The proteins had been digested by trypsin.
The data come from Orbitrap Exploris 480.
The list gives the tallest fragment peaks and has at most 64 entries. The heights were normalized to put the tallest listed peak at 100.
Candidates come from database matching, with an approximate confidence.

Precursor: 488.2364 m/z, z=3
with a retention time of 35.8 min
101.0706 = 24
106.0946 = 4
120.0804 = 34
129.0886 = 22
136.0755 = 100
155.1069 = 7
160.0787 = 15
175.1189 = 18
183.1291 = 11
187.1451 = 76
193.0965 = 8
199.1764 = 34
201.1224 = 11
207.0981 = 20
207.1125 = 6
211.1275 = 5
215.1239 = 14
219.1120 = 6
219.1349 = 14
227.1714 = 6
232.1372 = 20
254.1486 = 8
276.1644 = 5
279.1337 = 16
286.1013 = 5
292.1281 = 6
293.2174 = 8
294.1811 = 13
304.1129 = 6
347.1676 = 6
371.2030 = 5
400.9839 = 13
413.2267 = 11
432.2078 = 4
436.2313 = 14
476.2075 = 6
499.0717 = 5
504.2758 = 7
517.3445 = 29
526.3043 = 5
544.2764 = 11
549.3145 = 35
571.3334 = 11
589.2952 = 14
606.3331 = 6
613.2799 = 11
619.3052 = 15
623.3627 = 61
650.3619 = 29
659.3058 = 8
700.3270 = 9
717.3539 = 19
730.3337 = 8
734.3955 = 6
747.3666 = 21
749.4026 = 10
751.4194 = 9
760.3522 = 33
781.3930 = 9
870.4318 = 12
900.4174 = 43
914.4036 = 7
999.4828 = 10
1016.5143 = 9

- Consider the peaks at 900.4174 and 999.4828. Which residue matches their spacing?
  The interval measures 99.0654 and matches valine (V), residue mass 99.0684.

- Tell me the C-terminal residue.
  Residue: arginine (R).

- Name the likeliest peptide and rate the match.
  1) AGYATVC(+45.99)QPIHTR (prob. 99%)

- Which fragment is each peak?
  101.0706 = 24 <a2>
106.0946 = 4 <unknown>
120.0804 = 34 <unknown>
129.0886 = 22 <unknown>
136.0755 = 100 <imm Y>
155.1069 = 7 <unknown>
160.0787 = 15 <unknown>
175.1189 = 18 <y1>
183.1291 = 11 <unknown>
187.1451 = 76 <unknown>
193.0965 = 8 <unknown>
199.1764 = 34 <unknown>
201.1224 = 11 <unknown>
207.0981 = 20 <unknown>
207.1125 = 6 <y3++>
211.1275 = 5 <unknown>
215.1239 = 14 <unknown>
219.1120 = 6 <unknown>
219.1349 = 14 <unknown>
227.1714 = 6 <unknown>
232.1372 = 20 <unknown>
254.1486 = 8 <unknown>
276.1644 = 5 <y2>
279.1337 = 16 <unknown>
286.1013 = 5 <unknown>
292.1281 = 6 <b3>
293.2174 = 8 <unknown>
294.1811 = 13 <unknown>
304.1129 = 6 <unknown>
347.1676 = 6 <unknown>
371.2030 = 5 <unknown>
400.9839 = 13 <unknown>
413.2267 = 11 <y3>
432.2078 = 4 <unknown>
436.2313 = 14 <unknown>
476.2075 = 6 <unknown>
499.0717 = 5 <unknown>
504.2758 = 7 <unknown>
517.3445 = 29 <unknown>
526.3043 = 5 <y4>
544.2764 = 11 <unknown>
549.3145 = 35 <unknown>
571.3334 = 11 <unknown>
589.2952 = 14 <unknown>
606.3331 = 6 <y5-NH3>
613.2799 = 11 <unknown>
619.3052 = 15 <unknown>
623.3627 = 61 <y5>
650.3619 = 29 <unknown>
659.3058 = 8 <y11-NH3++>
700.3270 = 9 <unknown>
717.3539 = 19 <unknown>
730.3337 = 8 <unknown>
734.3955 = 6 <y6-NH3>
747.3666 = 21 <unknown>
749.4026 = 10 <unknown>
751.4194 = 9 <y6>
760.3522 = 33 <unknown>
781.3930 = 9 <unknown>
870.4318 = 12 <unknown>
900.4174 = 43 <y7>
914.4036 = 7 <unknown>
999.4828 = 10 <y8>
1016.5143 = 9 <unknown>

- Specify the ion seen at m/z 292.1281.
  The identity of the m/z 292.1281 peak is b3: the first 3 residues (AGY), charge 1+.

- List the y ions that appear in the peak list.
  y1, y2, y3, y4, y5, y6, y7 and y8.

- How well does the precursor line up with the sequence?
  Theory gives m/z 488.2358; the error is then +1.1 ppm.

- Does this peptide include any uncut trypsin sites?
  No site was missed.